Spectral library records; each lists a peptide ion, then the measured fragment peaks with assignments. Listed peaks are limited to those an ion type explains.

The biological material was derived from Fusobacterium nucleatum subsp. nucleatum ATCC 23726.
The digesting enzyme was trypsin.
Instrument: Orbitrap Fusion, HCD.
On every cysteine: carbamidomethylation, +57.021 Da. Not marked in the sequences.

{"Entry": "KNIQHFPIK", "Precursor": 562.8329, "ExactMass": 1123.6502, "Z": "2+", "MZ": [110.071, 120.081, 129.102, 130.086, 147.113, 260.198, 357.250, 621.341, 768.419, 769.426], "rel_int": [335, 163, 999, 452, 944, 782, 352, 186, 169, 195], "assignment": ["imm(H)", "imm(F)", "y1-H2O", "y1-NH3", "y1", "y2", "y3", "b5", "b6", "y6"]}
Reliability: 98%

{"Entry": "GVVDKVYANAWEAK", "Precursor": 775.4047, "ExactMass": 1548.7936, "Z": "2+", "MZ": [136.076, 147.113, 157.097, 159.092, 201.123, 218.150, 244.129, 256.165, 329.181, 343.196, 347.196, 371.192, 533.275, 580.344, 590.306, 598.356, 604.305, 718.345, 789.393, 934.435, 952.452, 1051.519, 1179.611], "rel_int": [245, 287, 516, 473, 136, 599, 643, 248, 228, 267, 265, 222, 250, 208, 148, 337, 151, 258, 444, 169, 999, 561, 165], "assignment": ["imm(Y)", "y1", "b2", "imm(W)", "y2-NH3", "y2", "internal-DK", "b3", "y3-H2O", "a4", "y3", "b4", "y4", "b6-H2O", "y10++", "b6", "y5", "y6", "y7", "y8-H2O", "y8", "y9", "y10"]}
Reliability: 99%